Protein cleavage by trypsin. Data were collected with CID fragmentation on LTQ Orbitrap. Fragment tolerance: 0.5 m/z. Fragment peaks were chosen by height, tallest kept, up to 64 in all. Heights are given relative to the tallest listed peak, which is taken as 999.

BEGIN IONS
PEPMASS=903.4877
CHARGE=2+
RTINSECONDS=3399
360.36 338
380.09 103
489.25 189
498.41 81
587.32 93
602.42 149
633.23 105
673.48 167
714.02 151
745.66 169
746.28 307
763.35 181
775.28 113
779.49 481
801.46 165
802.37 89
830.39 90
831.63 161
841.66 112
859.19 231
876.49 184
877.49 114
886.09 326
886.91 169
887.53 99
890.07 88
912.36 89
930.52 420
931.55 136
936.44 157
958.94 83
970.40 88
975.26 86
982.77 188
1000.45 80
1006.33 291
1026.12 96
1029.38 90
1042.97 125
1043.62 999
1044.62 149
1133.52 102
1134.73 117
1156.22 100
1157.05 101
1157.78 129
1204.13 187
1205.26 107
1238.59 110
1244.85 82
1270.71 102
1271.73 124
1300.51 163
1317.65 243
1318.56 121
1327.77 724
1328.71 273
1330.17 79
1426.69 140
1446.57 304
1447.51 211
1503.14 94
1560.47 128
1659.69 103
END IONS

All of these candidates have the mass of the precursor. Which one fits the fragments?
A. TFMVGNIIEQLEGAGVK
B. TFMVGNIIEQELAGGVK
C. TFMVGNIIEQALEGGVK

C fits best. Matches among the b and y ions: 16 for A, 18 for B and 22 for C.

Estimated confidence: 0.90
Ions assigned: y4 = 360.36; b3 = 380.09; y5 = 489.25; y6 = 602.42; b6-NH3 = 633.23; y7 = 673.48; y14++ = 714.02; b7-NH3 = 746.28; b7 = 763.35; y15++ = 779.49; y8 = 801.46; y8 isotope = 802.37; b8 = 876.49; b8 isotope = 877.49; y9 = 930.52; y9 isotope = 931.55; y10 = 1043.62; y10 isotope = 1044.62; b10 = 1133.52; y12 = 1270.71; b12 = 1317.65; b12 isotope = 1318.56; y13 = 1327.77; y13 isotope = 1328.71; y14 = 1426.69; b13 = 1446.57; b13 isotope = 1447.51